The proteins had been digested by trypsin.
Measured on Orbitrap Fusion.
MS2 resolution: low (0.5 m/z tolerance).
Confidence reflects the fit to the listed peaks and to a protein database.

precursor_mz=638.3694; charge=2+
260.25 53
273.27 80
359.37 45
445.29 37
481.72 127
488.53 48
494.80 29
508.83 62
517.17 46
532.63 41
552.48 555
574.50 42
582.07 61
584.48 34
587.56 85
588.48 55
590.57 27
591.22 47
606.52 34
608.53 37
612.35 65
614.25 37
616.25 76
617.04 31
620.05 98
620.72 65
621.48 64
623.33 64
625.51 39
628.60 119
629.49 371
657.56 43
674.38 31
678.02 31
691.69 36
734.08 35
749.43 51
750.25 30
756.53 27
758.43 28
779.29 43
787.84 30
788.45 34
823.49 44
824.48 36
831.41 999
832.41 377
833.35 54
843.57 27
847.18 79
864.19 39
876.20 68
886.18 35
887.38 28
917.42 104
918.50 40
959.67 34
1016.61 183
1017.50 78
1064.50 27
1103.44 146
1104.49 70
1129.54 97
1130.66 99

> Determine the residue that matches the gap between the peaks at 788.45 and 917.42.
Taking the difference yields 128.97, in agreement with glutamate (E), residue mass 129.04.

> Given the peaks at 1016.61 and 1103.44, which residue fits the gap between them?
The spacing comes out at 86.83. That corresponds to serine (S), residue mass 87.03.

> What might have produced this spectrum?
TASGKPFVEVLK, very high, 99%

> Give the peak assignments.
831.41 y(7)
1016.61 y(9)
1103.44 y(10)
552.48 y(10)^2+
445.29 b(5)
788.45 b(8)
917.42 b(9)
1129.54 b(11)
587.56 y(11)^2+ or y(5)
629.49 parent-H2O^2+
832.41 y(7) isotope
918.50 b(9) isotope
1017.50 y(9) isotope
1104.49 y(10) isotope

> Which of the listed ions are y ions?
y7, y9 and y10.

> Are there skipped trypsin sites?
The peptide contains none.

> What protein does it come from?
Fructose-bisphosphate aldolase (KP509_28G014000, A0A8T2R9S8), residues 83 to 94.

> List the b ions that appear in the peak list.
b5, b8, b9 and b11.